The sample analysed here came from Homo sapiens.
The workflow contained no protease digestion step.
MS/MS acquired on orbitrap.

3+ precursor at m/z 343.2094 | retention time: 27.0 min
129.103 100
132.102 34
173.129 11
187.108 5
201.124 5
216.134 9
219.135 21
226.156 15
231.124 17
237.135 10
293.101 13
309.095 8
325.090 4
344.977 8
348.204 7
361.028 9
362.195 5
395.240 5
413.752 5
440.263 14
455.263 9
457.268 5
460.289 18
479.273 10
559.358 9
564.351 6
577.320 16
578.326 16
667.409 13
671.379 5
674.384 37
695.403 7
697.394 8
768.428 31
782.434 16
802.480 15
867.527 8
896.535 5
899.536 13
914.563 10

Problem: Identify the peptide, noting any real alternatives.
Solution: KPKEKVDAL
Posterior probability: 99%
Runners-up: -

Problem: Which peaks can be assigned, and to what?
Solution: {"y1": 132.10, "b2": 226.16, "b8-NH3(2+)": 440.26, "y6": 674.38, "y7": 802.48, "b8": 896.54, "y8": 899.54}

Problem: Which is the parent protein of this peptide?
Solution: Protein PRRC2C (PRRC2C, Q9Y520), residues 1638 to 1646.

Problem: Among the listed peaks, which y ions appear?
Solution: y1, y6, y7 and y8.

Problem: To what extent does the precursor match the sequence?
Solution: The calculated m/z equals 343.2097; accordingly, the error equals -0.9 ppm.